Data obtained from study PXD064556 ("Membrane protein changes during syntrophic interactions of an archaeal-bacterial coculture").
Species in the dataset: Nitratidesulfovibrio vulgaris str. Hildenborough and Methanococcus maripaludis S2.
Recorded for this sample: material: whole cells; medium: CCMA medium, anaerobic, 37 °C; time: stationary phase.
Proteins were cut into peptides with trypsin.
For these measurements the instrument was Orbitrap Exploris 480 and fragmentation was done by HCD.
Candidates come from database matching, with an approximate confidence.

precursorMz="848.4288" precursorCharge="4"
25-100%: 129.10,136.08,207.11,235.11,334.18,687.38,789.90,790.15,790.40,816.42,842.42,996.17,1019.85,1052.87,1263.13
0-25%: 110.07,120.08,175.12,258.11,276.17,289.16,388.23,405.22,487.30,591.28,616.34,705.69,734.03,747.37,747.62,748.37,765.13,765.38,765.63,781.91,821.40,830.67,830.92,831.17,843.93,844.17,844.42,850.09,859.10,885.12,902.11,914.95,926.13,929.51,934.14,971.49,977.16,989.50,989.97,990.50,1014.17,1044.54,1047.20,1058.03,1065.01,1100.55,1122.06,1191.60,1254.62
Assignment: AYVAGEFKPNAGAHSGRDWGKFDIEAEVVNR - 99%
Modifications: none
Error: +9.4 ppm
Cleavages seen: 21 of 30
Protein match: Sulfite reductase, dissimilatory-type subunit alpha (dsvA, P45574)
Residues: 253-283
Taxon: Nitratidesulfovibrio vulgaris
Neutral mass: 3389.686 Da
Order taken from the database: P9-A11, G12-A13, S15-D18, W19-K21, V29-N30
Labelled peaks: 235.11 -> b2, 1019.85 -> y28+++, 207.11 -> a2, 996.17 -> y27+++, 790.15 -> y29++++ 13C, 334.18 -> b3, 1052.87 -> y29+++, 1263.13 -> y23++, 842.42 -> y23+++, 687.38 -> y6, 816.42 -> y7, 790.40 -> y29++++ 13C2, 789.90 -> y29++++, 136.08 -> Y immonium, 765.38 -> y28++++ 13C, 929.51 -> y8, 934.14 -> y25+++, 616.34 -> y5, 885.12 -> y24+++, 844.42 -> p-NH3++++ 13C, 765.63 -> y28++++ 13C2, 844.17 -> p-NH3++++, 830.92 -> y14-NH3++, 765.13 -> y28++++, 821.40 -> b23+++, 487.30 -> y4, 276.17 -> FK internal, 1044.54 -> y9, 859.10 -> b24+++, 1122.06 -> y20++, 902.11 -> b25+++, 989.50 -> y17++, 1058.03 -> y18++, 388.23 -> y3, 830.67 -> y30++++, 405.22 -> b4, 1191.60 -> y10, 734.03 -> b21+++, 781.91 -> y13++, 175.12 -> y1, 258.11 -> AGE internal, 977.16 -> y26+++, 748.37 -> y20+++, 843.93 -> p-H2O++++, 120.08 -> F immonium, 705.69 -> y18+++, 1100.55 -> b21++, 591.28 -> b6, 914.95 -> b18++, 110.07 -> H immonium, 1254.62 -> y23-NH3++